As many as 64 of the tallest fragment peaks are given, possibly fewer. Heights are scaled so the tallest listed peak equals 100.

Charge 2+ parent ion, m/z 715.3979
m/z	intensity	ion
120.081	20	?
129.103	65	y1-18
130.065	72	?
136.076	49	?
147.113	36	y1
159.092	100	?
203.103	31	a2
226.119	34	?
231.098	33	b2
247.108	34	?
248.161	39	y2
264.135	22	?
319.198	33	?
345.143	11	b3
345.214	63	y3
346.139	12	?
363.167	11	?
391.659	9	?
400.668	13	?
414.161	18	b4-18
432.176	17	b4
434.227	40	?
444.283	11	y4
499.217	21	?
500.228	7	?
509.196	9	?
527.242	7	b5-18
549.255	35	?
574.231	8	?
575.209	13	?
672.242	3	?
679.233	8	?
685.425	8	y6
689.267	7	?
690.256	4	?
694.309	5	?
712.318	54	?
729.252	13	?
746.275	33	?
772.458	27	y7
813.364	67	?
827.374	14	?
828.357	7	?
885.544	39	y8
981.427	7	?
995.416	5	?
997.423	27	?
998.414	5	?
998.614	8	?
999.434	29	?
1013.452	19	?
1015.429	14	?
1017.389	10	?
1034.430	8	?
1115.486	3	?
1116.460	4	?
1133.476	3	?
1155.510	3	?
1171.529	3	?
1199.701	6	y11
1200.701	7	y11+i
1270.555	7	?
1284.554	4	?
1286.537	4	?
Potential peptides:
- TENSILSLQVPTK	secure
Chemical formula: C62H108N16O22
Calculated monoisotopic mass: 1428.7824 Da
Error: -0.8 ppm
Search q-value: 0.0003
Species: Plasmodium falciparum
Order taken from the database: T1-E2, L8-Q9

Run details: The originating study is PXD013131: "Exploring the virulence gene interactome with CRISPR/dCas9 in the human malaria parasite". Organism(s): Plasmodium falciparum 3D7. The study identifies proteins associated with var virulence gene regulatory elements in Plasmodium falciparum by targeting a tagged, catalytically inactive Cas9 to var promoters or introns, cross-linking, and immunoprecipitating chromatin for label-free proteomics. A non-targeted dCas9 strain served as background control, with replicate immunoprecipitations per strain. Conditions of this sample: strain: 3D7. The proteins had been digested by trypsin. Measured on Q Exactive HF-X (HCD).